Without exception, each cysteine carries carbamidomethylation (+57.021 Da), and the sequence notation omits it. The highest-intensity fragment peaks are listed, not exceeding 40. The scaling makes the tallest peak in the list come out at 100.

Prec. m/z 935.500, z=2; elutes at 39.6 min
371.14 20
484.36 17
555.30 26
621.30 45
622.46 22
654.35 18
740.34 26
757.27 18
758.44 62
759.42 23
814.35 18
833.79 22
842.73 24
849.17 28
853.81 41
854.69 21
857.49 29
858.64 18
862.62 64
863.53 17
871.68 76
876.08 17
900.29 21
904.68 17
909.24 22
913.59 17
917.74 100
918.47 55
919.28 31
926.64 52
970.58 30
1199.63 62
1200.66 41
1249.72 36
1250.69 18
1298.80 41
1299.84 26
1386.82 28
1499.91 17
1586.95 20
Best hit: VSGNTLVNDLVHHLSHK, 0.99
Mods: none
Chemical formula: C81H132N26O25
From protein: Uncharacterized protein (Tb09.211.0950, Q38E61)
Residues: 519-535
Species: Trypanosoma brucei
Measured neutral mass: 1868.985 Da
Labelled peaks: 371.14 y3, 484.36 y4, 555.30 b6-17, 621.30 y5, 622.46 y5 iso1, 654.35 b7-17, 740.34 y6-18, 757.27 y13(2+), 758.44 y6, 759.42 y6 iso1, 842.73 y15(2+), 857.49 y7, 858.64 y7 iso1, 862.62 b16(2+), 926.64 parent-18(2+), 970.58 y8, 1199.63 y10, 1200.66 y10 iso1, 1249.72 b12, 1250.69 b12 iso1, 1298.80 y11, 1299.84 y11 iso1, 1386.82 b13, 1499.91 b14, 1586.95 b15

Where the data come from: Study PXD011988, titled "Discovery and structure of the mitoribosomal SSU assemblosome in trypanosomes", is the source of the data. Biological source: Trypanosoma brucei brucei TREU927. Sample details: strain: TREU927; material: affinity-purified mitoribosomal small subunit assembly intermediate. Peptides were produced with trypsin as the protease. Mass spectrometer used: LTQ Orbitrap Elite. Low-resolution MS/MS; allow 0.5 m/z on fragment masses.